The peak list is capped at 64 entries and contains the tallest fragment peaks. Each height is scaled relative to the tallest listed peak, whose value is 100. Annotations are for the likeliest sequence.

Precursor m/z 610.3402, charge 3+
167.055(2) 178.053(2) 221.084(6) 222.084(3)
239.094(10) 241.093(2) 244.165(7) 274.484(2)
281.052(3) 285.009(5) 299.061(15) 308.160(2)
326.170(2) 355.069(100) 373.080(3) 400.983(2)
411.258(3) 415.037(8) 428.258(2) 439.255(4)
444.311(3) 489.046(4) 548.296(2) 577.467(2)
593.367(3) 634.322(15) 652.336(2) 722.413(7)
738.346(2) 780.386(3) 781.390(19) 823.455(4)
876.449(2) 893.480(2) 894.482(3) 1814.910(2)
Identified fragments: 722.413 y6; 823.455 y7; 652.336 b6; 780.386 b7; 893.480 b8; 634.322 b6-H2O; 876.449 b8-NH3
Sequences that fit:
- QPESPLQLLTPTYITK (prob. 90%)
Modifications: none
Monoisotopic mass: 1827.9982 Da
Mass error: +0.3 ppm
Explained intensity: 14%
Bond coverage: 5 of 15
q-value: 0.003
Source protein: Sentrin-specific protease 8 (Senp8, Q9D2Z4)
Taxon: Mus musculus
Precursor neutral mass: 1827.999 Da
Residues the ladder does not order: Q1-L6, P11-K16

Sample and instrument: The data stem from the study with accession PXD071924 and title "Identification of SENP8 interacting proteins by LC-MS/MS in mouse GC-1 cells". The sample was taken from Mus musculus. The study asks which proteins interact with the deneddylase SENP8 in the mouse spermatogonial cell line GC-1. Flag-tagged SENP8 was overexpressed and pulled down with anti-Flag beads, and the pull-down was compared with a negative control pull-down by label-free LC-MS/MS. The sample: strain: GC-1 spermatogonial cell line; material: cell lysate; genotype: Flag-SENP8 overexpression; extract: anti-Flag immunoprecipitation, in-gel digest. Cleaved with trypsin. Tandem mass spectra were obtained on Orbitrap Fusion Lumos. Fragment m/z values are singly charged equivalents where a charge could be assigned, and as recorded otherwise.